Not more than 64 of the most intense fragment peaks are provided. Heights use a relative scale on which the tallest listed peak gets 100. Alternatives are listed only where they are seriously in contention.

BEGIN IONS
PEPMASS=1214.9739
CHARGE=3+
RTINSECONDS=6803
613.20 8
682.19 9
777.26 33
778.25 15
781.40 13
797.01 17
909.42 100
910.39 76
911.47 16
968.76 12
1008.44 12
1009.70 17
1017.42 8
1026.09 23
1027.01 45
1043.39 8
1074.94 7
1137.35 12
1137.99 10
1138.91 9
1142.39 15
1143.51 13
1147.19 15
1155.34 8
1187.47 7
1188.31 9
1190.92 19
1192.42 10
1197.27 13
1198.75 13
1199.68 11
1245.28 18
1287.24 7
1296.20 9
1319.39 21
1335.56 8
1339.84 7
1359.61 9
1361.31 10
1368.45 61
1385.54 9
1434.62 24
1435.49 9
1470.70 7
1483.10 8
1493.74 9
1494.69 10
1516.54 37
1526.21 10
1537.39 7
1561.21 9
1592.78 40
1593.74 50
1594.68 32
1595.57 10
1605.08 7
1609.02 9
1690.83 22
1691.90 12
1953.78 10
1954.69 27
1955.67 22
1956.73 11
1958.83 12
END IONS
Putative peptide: [TMT6plex]-GPS[Phospho]PEPPPSPLQVPTYPQLTLEVPQAPEVLR (0.80); else [TMT6plex]-GPSPEPPPS[Phospho]PLQVPTYPQLTLEVPQAPEVLR (0.10)
The doubt is over which residue is modified.
Fragment matches for the first candidate: 613.20 (y5), 777.26 (b5), 778.25 (b5 iso1), 797.01 (y14 2+ or b13 2+), 909.42 (y8), 1008.44 (y9), 1026.09 (y18 2+ or b17 2+), 1155.34 (b9), 1197.27 (b20 2+), 1385.54 (y25 2+), 1493.74 (b12), 1494.69 (b13-H3PO4), 1592.78 (y14 or b13), 1953.78 (b16 or y17)

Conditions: The sample derives from Homo sapiens. Sample conditions: strain: HEK293T; material: cells; extract: phosphopeptide enrichment (Fe-NTA); fraction: 6. Protein cleavage by trypsin. Instrument = Orbitrap Fusion Lumos; fragmentation = CID. Fragment masses are of low resolution, good to about 0.5 m/z.